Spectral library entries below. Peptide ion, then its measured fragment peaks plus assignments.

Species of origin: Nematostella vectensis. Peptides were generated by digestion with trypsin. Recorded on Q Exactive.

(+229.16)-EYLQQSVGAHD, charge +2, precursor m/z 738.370
MZ=101.071|INT=10[Q immonium] MZ=110.071|INT=100[H immonium] MZ=138.066|INT=6 MZ=140.047|INT=17 MZ=156.076|INT=7
MZ=175.119|INT=6 MZ=176.159|INT=5 MZ=181.108|INT=4[int(AH-CO)] MZ=188.159|INT=4 MZ=198.086|INT=4
MZ=209.103|INT=11[int(AH)] MZ=230.169|INT=53[cleaved tag] MZ=248.180|INT=5 MZ=253.092|INT=13[y2-H2O] MZ=266.124|INT=7[int(GAH)]
MZ=271.103|INT=73[y2] MZ=307.103|INT=6 MZ=342.139|INT=8[y3] MZ=345.196|INT=11 MZ=359.211|INT=15[b1]
MZ=364.123|INT=5 MZ=369.208|INT=5 MZ=376.274|INT=22 MZ=382.212|INT=4 MZ=399.161|INT=14[y4]
MZ=446.242|INT=5 MZ=489.359|INT=6 MZ=489.758|INT=8 MZ=494.279|INT=5[a2] MZ=498.230|INT=4[y5]
MZ=522.274|INT=19[b2] MZ=546.342|INT=12 MZ=560.398|INT=4 MZ=573.281|INT=9 MZ=585.261|INT=4[y6]
MZ=607.365|INT=6[a3] MZ=628.377|INT=7 MZ=635.357|INT=28[b3] MZ=672.352|INT=6 MZ=674.400|INT=8
MZ=688.454|INT=9 MZ=735.419|INT=5[a4] MZ=763.416|INT=34[b4] MZ=780.443|INT=6 MZ=787.376|INT=13
MZ=802.411|INT=10 MZ=863.477|INT=5[a5] MZ=891.474|INT=25[b5] MZ=915.434|INT=4 MZ=930.467|INT=5
MZ=950.511|INT=5[a6] MZ=960.495|INT=18[b6-H2O] MZ=978.507|INT=24[b6] MZ=986.469|INT=4 MZ=1049.575|INT=5[a7]
MZ=1059.562|INT=6[b7-H2O] MZ=1077.573|INT=9[b7] MZ=1100.556|INT=6 MZ=1134.595|INT=29[b8] MZ=1205.634|INT=17[b9]
MZ=1246.659|INT=5 MZ=1317.707|INT=5 MZ=1318.703|INT=16 MZ=1457.816|INT=7
Reliability: confident, 99%

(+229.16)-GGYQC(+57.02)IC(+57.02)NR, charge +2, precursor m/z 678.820
MZ=112.087|INT=12[R-NH3 immonium] MZ=115.086|INT=3 MZ=116.070|INT=4 MZ=133.043|INT=27[C(cam) immonium] MZ=136.075|INT=3[Y immonium]
MZ=157.071|INT=3 MZ=157.108|INT=3[y1-H2O] MZ=158.092|INT=10[y1-NH3] MZ=175.118|INT=41[y1] MZ=176.159|INT=6
MZ=188.159|INT=12 MZ=230.169|INT=41[cleaved tag] MZ=238.081|INT=3 MZ=246.126|INT=4 MZ=255.108|INT=5
MZ=259.196|INT=8[a1] MZ=272.134|INT=14[y2-NH3] MZ=274.121|INT=3 MZ=275.080|INT=5 MZ=287.190|INT=16[b1]
MZ=289.161|INT=7[y2] MZ=318.170|INT=9 MZ=326.683|INT=5 MZ=344.212|INT=7[b2] MZ=352.681|INT=8
MZ=398.186|INT=5 MZ=415.138|INT=8 MZ=432.164|INT=9[y3-NH3] MZ=449.191|INT=6[y3] MZ=479.280|INT=8[a3]
MZ=507.275|INT=15[b3] MZ=524.301|INT=3 MZ=528.296|INT=5 MZ=562.275|INT=5[y4] MZ=607.337|INT=5[a4]
MZ=635.332|INT=28[b4] MZ=669.811|INT=3[p-H2O++] MZ=670.305|INT=16[p-NH3++] MZ=704.353|INT=10 MZ=722.304|INT=6[y5]
MZ=767.367|INT=13[a5] MZ=795.362|INT=35[b5] MZ=796.421|INT=3 MZ=828.435|INT=3 MZ=850.362|INT=5[y6]
MZ=880.448|INT=9[a6] MZ=908.444|INT=14[b6] MZ=1013.425|INT=4[y7] MZ=1040.480|INT=4[a7] MZ=1068.473|INT=7[b7]
MZ=1069.543|INT=3 MZ=1070.441|INT=7[y8] MZ=1107.491|INT=3 MZ=1108.490|INT=7 MZ=1127.463|INT=17
MZ=1127.570|INT=5 MZ=1181.469|INT=11 MZ=1183.497|INT=3 MZ=1197.602|INT=6 MZ=1198.499|INT=34
MZ=1198.603|INT=15 MZ=1199.496|INT=100 MZ=1265.620|INT=15 MZ=1338.734|INT=4
Reliability: confident, 99%

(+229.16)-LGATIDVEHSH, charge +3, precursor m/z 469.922
MZ=102.055|INT=14[E immonium] MZ=110.071|INT=100[H immonium] MZ=120.082|INT=17 MZ=136.075|INT=10 MZ=156.076|INT=29[y1]
MZ=158.092|INT=6 MZ=175.118|INT=22 MZ=176.160|INT=6 MZ=187.107|INT=14 MZ=187.144|INT=12
MZ=190.587|INT=6[y3++] MZ=195.087|INT=5 MZ=197.103|INT=4 MZ=201.123|INT=5 MZ=211.127|INT=4
MZ=221.103|INT=6 MZ=225.098|INT=35[y2-H2O] MZ=230.170|INT=36[cleaved tag] MZ=233.131|INT=4 MZ=234.160|INT=20
MZ=243.108|INT=26[y2] MZ=248.180|INT=9 MZ=249.098|INT=4[int(EH-H2O)] MZ=256.148|INT=4 MZ=263.681|INT=7
MZ=267.108|INT=12[int(EH)] MZ=272.171|INT=11 MZ=277.677|INT=7 MZ=298.196|INT=4 MZ=310.020|INT=8
MZ=315.260|INT=7[a1] MZ=338.088|INT=8 MZ=343.254|INT=14[b1] MZ=354.140|INT=4[int(EHS)] MZ=359.213|INT=4
MZ=362.155|INT=13[y6++] MZ=366.177|INT=6[int(VEH)] MZ=374.061|INT=5 MZ=376.275|INT=24 MZ=380.166|INT=12[y3]
MZ=400.274|INT=29[b2] MZ=401.123|INT=7 MZ=443.316|INT=18[a3] MZ=452.299|INT=5 MZ=453.210|INT=7[int(VEHS)]
MZ=472.264|INT=4 MZ=473.188|INT=5 MZ=481.203|INT=10[int(DVEH)] MZ=491.199|INT=10[y4-H2O] MZ=509.209|INT=13[y4]
MZ=528.332|INT=14 MZ=536.306|INT=5 MZ=539.337|INT=12 MZ=544.364|INT=12[a4] MZ=554.348|INT=29[b4-H2O]
MZ=568.236|INT=10 MZ=572.359|INT=63[b4] MZ=588.348|INT=5 MZ=608.277|INT=7[y5] MZ=639.439|INT=4
MZ=644.342|INT=4 MZ=705.291|INT=6[y6-H2O] MZ=723.302|INT=10[y6] MZ=800.469|INT=17[b6]
Reliability: confident, 99%